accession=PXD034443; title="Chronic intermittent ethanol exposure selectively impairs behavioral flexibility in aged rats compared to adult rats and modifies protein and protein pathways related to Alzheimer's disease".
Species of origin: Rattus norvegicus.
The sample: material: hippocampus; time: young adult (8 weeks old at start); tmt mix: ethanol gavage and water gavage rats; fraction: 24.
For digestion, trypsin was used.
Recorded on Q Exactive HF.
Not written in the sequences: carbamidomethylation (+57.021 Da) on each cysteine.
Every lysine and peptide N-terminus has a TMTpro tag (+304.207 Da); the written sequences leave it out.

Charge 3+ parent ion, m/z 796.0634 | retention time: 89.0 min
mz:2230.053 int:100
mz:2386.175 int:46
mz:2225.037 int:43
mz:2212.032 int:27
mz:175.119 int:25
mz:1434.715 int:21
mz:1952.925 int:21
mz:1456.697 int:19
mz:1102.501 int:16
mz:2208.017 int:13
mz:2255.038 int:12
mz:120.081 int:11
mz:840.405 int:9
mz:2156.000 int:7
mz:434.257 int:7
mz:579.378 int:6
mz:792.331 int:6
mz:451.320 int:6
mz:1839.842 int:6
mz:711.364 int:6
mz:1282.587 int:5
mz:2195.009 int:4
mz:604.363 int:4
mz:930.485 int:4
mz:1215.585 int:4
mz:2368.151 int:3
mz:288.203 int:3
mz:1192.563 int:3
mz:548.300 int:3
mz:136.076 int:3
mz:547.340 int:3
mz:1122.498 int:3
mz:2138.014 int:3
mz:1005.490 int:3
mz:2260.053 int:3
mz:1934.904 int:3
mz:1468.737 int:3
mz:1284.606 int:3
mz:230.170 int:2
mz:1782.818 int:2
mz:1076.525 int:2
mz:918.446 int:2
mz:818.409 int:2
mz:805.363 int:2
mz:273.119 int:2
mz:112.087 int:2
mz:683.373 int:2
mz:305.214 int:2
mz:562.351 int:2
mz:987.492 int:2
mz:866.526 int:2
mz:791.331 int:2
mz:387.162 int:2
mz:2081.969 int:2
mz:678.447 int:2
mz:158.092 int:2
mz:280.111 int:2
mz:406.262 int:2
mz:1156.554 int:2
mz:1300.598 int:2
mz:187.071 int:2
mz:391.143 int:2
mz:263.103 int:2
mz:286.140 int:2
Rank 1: no reliable match
Precursor neutral mass: 2385.168 Da